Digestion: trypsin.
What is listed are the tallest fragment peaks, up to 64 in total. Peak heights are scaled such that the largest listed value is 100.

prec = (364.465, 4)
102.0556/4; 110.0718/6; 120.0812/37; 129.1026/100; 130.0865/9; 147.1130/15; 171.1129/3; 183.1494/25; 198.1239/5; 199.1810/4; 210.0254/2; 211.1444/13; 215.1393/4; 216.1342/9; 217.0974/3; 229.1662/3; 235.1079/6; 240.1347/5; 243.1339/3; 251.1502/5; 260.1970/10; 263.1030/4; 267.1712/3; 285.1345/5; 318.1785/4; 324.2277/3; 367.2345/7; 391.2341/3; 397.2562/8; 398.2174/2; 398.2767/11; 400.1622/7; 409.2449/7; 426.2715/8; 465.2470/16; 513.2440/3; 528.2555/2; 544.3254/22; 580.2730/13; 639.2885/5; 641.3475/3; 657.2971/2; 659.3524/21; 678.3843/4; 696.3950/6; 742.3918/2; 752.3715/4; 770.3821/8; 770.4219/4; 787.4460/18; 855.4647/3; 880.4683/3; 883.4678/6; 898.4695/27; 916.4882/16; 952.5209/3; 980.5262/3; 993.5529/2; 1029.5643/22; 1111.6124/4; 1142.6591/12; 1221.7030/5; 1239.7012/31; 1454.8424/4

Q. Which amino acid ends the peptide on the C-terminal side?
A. K = lysine.

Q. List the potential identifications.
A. SKPLIEKDFHLK
Certainty: 99%
Other possibilities: none close

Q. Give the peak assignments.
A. 129.1026 (y1-H2O) | 120.0812 (imm. F) | 1239.7012 (y10) | 183.1494 (internal-PL-CO) | 1029.5643 (y8) | 544.3254 (y4) | 659.3524 (y5) | 787.4460 (y6) | 916.4882 (y7) | 147.1130 (y1) | 211.1444 (internal-PL) | 1142.6591 (y9) | 398.2767 (a4) | 260.1970 (y2) | 130.0865 (y1-NH3) | 216.1342 (b2) | 397.2562 (y3) | 426.2715 (b4) | 409.2449 (b4-NH3) | 400.1622 (internal-DFH) | 110.0718 (imm. H) | 235.1079 (internal-DF-CO) | 696.3950 (internal-PLIEKD) | 198.1239 (b2-H2O) | 285.1345 (internal-FH) | 1221.7030 (y10-H2O) | 251.1502 (internal-HL) | 263.1030 (internal-DF) | 1454.8424 (p) | 102.0556 (imm. E) | 770.4219 (y6-NH3) | 215.1393 (internal-IE-CO) | 243.1339 (internal-IE) | 513.2440 (internal-DFHL) | 324.2277 (internal-PLI) | 641.3475 (y5-H2O) | 398.2174 (internal-FHL) | 528.2555 (internal-KDFH)

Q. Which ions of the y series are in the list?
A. y1, y2, y3, y4, y5, y6, y7, y8, y9 and y10.

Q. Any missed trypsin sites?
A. The enzyme failed to cut after K7, giving a count of 1.

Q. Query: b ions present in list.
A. b2 and b4.

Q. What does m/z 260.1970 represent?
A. That peak, m/z 260.1970, is y2: the last 2 residues (LK), charge 1+.